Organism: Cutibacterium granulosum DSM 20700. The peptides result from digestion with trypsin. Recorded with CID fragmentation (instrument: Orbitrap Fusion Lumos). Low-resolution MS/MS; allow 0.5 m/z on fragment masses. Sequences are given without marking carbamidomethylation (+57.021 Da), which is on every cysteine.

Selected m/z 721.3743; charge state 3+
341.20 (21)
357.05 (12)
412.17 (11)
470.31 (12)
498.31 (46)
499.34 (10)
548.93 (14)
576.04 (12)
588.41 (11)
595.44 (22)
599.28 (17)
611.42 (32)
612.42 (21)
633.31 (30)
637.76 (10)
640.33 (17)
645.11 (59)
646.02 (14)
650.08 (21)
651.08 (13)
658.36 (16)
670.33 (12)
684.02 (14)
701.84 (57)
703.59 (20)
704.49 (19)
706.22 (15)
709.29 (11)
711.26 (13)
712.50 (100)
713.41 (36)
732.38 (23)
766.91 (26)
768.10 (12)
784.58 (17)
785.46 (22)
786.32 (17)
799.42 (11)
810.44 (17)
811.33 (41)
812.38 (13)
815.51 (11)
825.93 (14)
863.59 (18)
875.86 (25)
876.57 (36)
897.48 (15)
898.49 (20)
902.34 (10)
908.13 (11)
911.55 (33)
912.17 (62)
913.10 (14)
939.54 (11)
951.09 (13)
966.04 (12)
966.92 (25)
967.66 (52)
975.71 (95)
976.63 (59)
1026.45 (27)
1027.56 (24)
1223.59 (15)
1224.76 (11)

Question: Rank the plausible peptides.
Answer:
#1 LVQAMDEHSLVQVTLHEGR (confidence 0.99)

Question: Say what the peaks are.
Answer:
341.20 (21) b3+
357.05 (12) n/a
412.17 (11) b4+
470.31 (12) n/a
498.31 (46) y4+
499.34 (10) y4+ isotope
548.93 (14) n/a
576.04 (12) n/a
588.41 (11) n/a
595.44 (22) n/a
599.28 (17) n/a
611.42 (32) y5+
612.42 (21) n/a
633.31 (30) n/a
637.76 (10) n/a
640.33 (17) b6-H2O+
645.11 (59) n/a
646.02 (14) n/a
650.08 (21) n/a
651.08 (13) n/a
658.36 (16) b6+
670.33 (12) n/a
684.02 (14) y18+++
701.84 (57) n/a
703.59 (20) n/a
704.49 (19) n/a
706.22 (15) n/a
709.29 (11) n/a
711.26 (13) n/a
712.50 (100) y6+
713.41 (36) y6+ isotope
732.38 (23) n/a
766.91 (26) n/a
768.10 (12) n/a
784.58 (17) n/a
785.46 (22) n/a
786.32 (17) n/a
799.42 (11) n/a
810.44 (17) y14++
811.33 (41) y7+
812.38 (13) y7+ isotope
815.51 (11) n/a
825.93 (14) n/a
863.59 (18) n/a
875.86 (25) y15++
876.57 (36) n/a
897.48 (15) n/a
898.49 (20) n/a
902.34 (10) n/a
908.13 (11) n/a
911.55 (33) y16++
912.17 (62) n/a
913.10 (14) n/a
939.54 (11) y8+
951.09 (13) n/a
966.04 (12) b17++
966.92 (25) n/a
967.66 (52) n/a
975.71 (95) y17++
976.63 (59) n/a
1026.45 (27) n/a
1027.56 (24) n/a
1223.59 (15) b11+
1224.76 (11) b11+ isotope

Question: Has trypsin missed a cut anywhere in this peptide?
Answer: Zero missed sites.

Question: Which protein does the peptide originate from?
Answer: Pseudouridine synthase (L860_03375, A0A9X5LV04), residues 176 to 194 (shared; other genes: 1).

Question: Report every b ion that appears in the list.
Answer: b3, b4, b6, b11 and b17.